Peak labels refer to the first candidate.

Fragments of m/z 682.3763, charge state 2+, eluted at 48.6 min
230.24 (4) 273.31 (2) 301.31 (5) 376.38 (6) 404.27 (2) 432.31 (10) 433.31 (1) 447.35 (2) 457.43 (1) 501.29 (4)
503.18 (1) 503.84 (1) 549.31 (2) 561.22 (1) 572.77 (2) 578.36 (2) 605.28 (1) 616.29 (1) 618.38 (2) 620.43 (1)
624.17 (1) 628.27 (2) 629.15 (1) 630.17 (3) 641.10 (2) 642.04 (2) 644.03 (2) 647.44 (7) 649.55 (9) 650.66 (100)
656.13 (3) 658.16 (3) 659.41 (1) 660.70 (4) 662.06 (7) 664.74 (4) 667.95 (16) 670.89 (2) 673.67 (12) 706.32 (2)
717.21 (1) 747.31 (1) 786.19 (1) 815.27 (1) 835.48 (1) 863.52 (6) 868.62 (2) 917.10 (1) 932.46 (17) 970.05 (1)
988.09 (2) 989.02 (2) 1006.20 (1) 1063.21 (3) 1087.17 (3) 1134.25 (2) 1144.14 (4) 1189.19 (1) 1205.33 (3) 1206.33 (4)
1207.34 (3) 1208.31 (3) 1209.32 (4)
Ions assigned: 376.38 y1; 447.35 y2; 706.32 y4; 932.46 y6; 301.31 b1; 432.31 b2; 658.16 b4; 273.31 a1; 404.27 a2; 501.29 a3; 673.67 p-H2O++; 433.31 b2 M+1
Peptide candidates:
1. [+229.1629]-AMPEQMAK[+229.1629] - 0.99
Chemical formula: C53[13C]8H104N12[15N]2O16S2
Calculated monoisotopic mass: 1362.7405 Da
Precursor mass error: -1.8 ppm
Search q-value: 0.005
Protein: Ubinuclein-1 (UBN1, Q9NPG3)
Organism: Homo sapiens
Observed mass: 1362.738 Da

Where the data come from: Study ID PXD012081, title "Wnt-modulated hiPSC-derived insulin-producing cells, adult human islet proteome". The sample was taken from Homo sapiens. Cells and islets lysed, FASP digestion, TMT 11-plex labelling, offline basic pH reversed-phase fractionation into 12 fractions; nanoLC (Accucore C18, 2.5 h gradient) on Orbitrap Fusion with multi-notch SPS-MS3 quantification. Cleavage enzyme: trypsin. Fragmentation was carried out by CID, with Orbitrap Fusion as the instrument. Fragment masses are of low resolution, good to about 0.5 m/z.